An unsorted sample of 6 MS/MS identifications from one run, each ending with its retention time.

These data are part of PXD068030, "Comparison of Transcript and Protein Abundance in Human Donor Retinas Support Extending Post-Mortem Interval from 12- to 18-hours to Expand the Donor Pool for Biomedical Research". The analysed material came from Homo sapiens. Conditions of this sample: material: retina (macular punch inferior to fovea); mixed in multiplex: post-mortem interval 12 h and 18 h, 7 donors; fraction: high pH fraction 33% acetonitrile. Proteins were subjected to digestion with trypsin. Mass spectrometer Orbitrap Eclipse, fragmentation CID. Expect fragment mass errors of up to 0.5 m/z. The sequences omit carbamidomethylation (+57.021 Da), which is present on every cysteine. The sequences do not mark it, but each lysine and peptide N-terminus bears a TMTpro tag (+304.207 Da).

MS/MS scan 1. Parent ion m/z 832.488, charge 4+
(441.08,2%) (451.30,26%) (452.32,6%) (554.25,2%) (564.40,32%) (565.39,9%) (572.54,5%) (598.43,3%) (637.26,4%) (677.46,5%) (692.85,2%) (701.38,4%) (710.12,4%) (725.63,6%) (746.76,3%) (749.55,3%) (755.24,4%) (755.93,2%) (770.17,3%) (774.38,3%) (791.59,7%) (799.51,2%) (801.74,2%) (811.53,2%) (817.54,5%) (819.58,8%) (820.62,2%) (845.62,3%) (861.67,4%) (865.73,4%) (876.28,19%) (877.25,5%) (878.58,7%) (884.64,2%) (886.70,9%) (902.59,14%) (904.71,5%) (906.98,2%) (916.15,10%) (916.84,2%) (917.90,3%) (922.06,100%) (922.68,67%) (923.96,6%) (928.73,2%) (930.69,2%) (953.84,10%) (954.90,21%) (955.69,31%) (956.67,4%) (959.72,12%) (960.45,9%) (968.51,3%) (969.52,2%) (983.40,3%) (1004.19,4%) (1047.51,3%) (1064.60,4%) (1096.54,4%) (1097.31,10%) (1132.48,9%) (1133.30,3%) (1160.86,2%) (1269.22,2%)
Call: EVANAVVRPLGQVLGTPSVAGSENLLK - confident
Explained peaks: 451.30 [y1]; 452.32 [y1 iso1]; 564.40 [y2]; 565.39 [y2 iso1]; 791.59 [y4]; 819.58 [b13^2+]; 845.62 [y14^2+]; 876.28 [b14^2+]; 902.59 [y5-H2O]; 904.71 [b15^2+]; 954.90 [b16^2+]; 1064.60 [y7]; 1132.48 [b20^2+]; 1160.86 [b21^2+]
tR = 83.1 min

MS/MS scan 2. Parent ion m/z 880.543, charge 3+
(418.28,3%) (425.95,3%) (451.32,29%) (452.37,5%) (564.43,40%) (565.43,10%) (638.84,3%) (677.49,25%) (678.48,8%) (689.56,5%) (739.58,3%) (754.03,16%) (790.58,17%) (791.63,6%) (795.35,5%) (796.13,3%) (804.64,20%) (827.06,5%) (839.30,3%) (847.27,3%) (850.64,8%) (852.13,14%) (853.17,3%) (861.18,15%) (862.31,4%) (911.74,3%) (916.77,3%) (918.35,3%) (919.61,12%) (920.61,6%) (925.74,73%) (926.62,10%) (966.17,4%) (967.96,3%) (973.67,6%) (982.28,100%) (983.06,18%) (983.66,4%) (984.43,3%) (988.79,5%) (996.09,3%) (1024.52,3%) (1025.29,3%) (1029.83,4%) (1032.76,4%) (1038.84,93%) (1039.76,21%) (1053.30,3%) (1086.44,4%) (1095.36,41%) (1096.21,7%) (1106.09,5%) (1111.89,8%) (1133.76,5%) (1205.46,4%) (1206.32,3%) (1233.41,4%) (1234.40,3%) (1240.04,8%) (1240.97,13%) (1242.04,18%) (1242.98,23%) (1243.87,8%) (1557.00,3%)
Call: IKPSQNTETLELLLK - confident
Explained peaks: 418.28 [b1]; 425.95 [b2^2+]; 451.32 [y1]; 452.37 [y1 iso1]; 564.43 [y2]; 565.43 [y2 iso1]; 677.49 [y3]; 678.48 [y3 iso1]; 689.56 [b7^2+]; 739.58 [y10^2+]; 754.03 [b8^2+]; 790.58 [y4]; 791.63 [y4 iso1]; 804.64 [b9^2+]; 850.64 [b2]; 852.13 [b10-H2O^2+]; 861.18 [b10^2+]; 919.61 [y5]; 920.61 [y5 iso1]; 925.74 [b11^2+]; 982.28 [b12^2+]; 1032.76 [y6]; 1038.84 [b13^2+]; 1095.36 [b14^2+]; 1111.89 [y14^2+]; 1133.76 [y7]
tR = 77.3 min

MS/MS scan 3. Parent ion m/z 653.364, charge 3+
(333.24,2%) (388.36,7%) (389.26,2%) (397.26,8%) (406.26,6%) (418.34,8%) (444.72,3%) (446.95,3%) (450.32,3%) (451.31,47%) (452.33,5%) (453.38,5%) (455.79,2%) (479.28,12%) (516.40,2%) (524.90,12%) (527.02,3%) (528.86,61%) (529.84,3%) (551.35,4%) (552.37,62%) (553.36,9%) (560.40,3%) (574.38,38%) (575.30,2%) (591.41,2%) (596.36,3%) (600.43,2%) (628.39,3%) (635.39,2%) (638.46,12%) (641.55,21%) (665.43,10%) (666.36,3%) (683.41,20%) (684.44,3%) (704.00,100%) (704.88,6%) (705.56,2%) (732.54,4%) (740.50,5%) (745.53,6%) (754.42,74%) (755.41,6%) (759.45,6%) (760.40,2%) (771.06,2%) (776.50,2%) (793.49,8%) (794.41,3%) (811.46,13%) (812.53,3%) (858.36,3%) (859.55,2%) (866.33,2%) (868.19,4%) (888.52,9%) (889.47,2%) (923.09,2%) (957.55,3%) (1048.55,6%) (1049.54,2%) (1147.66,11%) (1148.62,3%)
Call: LPLMECVQMTK - confident
Explained peaks: 406.26 [y4^2+]; 418.34 [b1]; 444.72 [b5^2+]; 451.31 [y1]; 452.33 [y1 iso1]; 455.79 [y5^2+]; 524.90 [b6^2+]; 552.37 [y2]; 553.36 [y2 iso1]; 574.38 [b7^2+]; 628.39 [b3]; 638.46 [b8^2+]; 665.43 [y3-H2O]; 683.41 [y3]; 684.44 [y3 iso1]; 704.00 [b9^2+]; 754.42 [b10^2+]; 759.45 [b4]; 760.40 [b4 iso1]; 793.49 [y4-H2O]; 811.46 [y4]; 812.53 [y4 iso1]; 888.52 [b5]; 889.47 [b5 iso1]; 1048.55 [b6]; 1049.54 [b6 iso1]; 1147.66 [b7]; 1148.62 [b7 iso1]
tR = 77.2 min

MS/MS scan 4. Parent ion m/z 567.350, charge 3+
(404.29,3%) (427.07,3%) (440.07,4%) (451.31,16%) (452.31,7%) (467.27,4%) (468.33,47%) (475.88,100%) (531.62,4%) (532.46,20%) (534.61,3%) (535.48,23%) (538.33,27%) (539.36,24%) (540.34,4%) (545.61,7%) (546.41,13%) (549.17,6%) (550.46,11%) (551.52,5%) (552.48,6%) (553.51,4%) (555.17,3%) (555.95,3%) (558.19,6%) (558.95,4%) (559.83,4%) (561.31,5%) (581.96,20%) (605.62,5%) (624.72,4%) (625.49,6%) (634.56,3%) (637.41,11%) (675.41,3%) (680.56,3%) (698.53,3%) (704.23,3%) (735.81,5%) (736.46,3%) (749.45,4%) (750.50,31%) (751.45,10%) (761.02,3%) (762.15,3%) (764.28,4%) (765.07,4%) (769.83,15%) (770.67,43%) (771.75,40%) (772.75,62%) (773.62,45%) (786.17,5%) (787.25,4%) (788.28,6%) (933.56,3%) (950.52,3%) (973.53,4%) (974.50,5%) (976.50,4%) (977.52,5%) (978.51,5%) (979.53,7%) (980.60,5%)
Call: RFNIDLVSK - confident
Explained peaks: 451.31 [y1]; 452.31 [y1 iso1]; 475.88 [b5^2+]; 532.46 [b6^2+]; 538.33 [y2]; 581.96 [b7^2+]; 637.41 [y3]; 750.50 [y4]; 751.45 [y4 iso1]; 950.52 [b5]
tR = 59.7 min

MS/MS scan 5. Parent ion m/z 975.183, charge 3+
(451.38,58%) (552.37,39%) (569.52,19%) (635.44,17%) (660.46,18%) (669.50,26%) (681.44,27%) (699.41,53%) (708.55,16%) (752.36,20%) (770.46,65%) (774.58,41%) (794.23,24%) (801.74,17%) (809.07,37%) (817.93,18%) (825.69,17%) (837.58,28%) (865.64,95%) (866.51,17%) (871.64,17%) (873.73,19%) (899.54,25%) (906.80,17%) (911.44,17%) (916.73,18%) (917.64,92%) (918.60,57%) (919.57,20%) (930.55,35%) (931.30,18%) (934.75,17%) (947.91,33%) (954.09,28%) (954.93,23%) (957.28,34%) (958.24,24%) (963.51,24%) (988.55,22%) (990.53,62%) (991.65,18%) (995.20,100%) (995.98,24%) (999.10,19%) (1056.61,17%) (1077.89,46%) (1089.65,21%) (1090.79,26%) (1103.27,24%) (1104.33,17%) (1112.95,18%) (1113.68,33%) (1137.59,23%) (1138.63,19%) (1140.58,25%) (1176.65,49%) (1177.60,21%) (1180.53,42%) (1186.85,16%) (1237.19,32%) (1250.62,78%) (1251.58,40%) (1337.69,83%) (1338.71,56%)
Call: NDNDNIFLSPLSISTAFAM(+15.99)TK - confident
Explained peaks: 451.38 [y1]; 552.37 [y2]; 681.44 [y3-H2O]; 699.41 [y3]; 770.46 [y4]; 774.58 [b11^2+]; 794.23 [y12^2+]; 809.07 [b12-H2O^2+]; 817.93 [b12^2+]; 837.58 [y13^2+]; 865.64 [b13-H2O^2+]; 899.54 [y5-H2O]; 917.64 [y5]; 918.60 [y5 iso1]; 988.55 [y6]; 990.53 [b6]; 991.65 [b6 iso1]; 995.20 [b16-H2O^2+]; 1077.89 [b17^2+]; 1089.65 [y7]; 1137.59 [b7]; 1176.65 [y8]; 1177.60 [y8 iso1]; 1186.85 [b19^2+ or y19-H2O^2+]; 1237.19 [b20^2+]; 1250.62 [b8]; 1251.58 [b8 iso1]; 1337.69 [b9]; 1338.71 [b9 iso1]
tR = 101.7 min

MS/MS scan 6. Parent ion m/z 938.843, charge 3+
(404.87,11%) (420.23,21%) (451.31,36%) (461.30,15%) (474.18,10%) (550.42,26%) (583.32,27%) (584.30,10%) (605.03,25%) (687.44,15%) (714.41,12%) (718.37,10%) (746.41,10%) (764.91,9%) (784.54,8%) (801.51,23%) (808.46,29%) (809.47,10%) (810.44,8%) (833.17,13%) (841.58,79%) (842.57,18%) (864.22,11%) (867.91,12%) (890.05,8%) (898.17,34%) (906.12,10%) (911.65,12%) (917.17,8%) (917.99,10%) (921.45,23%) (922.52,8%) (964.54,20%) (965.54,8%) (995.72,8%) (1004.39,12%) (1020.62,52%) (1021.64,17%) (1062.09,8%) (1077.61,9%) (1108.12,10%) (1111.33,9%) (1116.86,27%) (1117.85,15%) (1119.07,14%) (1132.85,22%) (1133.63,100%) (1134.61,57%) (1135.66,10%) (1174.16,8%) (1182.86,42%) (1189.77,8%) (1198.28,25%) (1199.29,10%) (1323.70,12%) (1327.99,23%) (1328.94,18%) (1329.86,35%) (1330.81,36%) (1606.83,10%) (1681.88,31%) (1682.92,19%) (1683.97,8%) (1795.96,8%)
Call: DYPQLVLPNFDMLYNHVK - confident
Explained peaks: 404.87 [b4^2+]; 420.23 [b1]; 451.31 [y1]; 461.30 [b5^2+]; 550.42 [y2]; 583.32 [b2]; 584.30 [b2 iso1]; 605.03 [y7^2+]; 687.44 [y3]; 746.41 [b10^2+]; 801.51 [y4]; 808.46 [b4]; 809.47 [b4 iso1]; 841.58 [y11^2+]; 898.17 [y12^2+]; 917.17 [b13-H2O^2+]; 921.45 [b5]; 922.52 [b5 iso1]; 964.54 [y5]; 965.54 [y5 iso1]; 1004.39 [y14^2+]; 1020.62 [b6]; 1021.64 [b6 iso1]; 1077.61 [y6]; 1116.86 [y16^2+]; 1133.63 [b7]; 1134.61 [b7 iso1]; 1182.86 [b17^2+]; 1198.28 [y17^2+]; 1323.70 [y8]; 1606.83 [b11]; 1681.88 [y11]; 1682.92 [y11 iso1]
tR = 93.3 min